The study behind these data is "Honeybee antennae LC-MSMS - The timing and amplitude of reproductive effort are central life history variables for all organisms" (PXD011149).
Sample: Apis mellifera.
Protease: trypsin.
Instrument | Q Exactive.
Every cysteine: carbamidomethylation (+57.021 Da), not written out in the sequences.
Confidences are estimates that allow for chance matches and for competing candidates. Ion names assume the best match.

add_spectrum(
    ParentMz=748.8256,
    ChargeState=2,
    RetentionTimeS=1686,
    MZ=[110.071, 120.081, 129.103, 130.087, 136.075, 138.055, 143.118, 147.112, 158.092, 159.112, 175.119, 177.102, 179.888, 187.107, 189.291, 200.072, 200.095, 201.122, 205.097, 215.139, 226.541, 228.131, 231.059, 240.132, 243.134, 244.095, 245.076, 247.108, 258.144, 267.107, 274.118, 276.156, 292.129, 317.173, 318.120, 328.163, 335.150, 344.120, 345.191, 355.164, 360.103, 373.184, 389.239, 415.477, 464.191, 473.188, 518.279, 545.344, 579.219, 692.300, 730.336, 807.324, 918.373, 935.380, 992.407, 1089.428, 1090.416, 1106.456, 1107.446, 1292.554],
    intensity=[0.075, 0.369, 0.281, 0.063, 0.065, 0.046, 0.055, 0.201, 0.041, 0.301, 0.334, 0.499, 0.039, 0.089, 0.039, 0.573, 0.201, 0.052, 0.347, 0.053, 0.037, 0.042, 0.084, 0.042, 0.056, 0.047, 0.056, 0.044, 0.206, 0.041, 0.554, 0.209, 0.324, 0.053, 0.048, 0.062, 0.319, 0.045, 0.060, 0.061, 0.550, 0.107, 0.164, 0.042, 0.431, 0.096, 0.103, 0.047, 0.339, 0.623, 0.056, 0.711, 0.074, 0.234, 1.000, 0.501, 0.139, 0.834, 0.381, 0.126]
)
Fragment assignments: [(175.119, "y(1)"), (335.150, "y(2)"), (464.191, "y(3)"), (579.219, "y(4)"), (692.300, "y(5)"), (807.324, "y(6)"), (935.380, "y(7)"), (992.407, "y(8)"), (1106.456, "y(9)"), (1292.554, "y(11)"), (205.097, "b(2)"), (292.129, "b(3)"), (158.092, "y(1)-NH3"), (318.120, "y(2)-NH3"), (918.373, "y(7)-NH3"), (1089.428, "y(9)-NH3"), (274.118, "b(3)-H2O"), (373.184, "b(4)-H2O"), (177.102, "a(2)"), (159.112, "internal SV-CO"), (187.107, "internal SV"), (245.076, "internal DE"), (473.188, "internal DIDE"), (120.081, "imm(F)")]
Matches:
#1 GFSVNGQDIDECR (prob. 99%)
Modifications: only the fixed ones
Matched intensity: 66%
Protein match: Fibrillin-2 (LOC100577456, A0A7M7MRJ5)
Location: 2397-2409
Protein's organism: Apis mellifera
Order taken from the database: G1-F2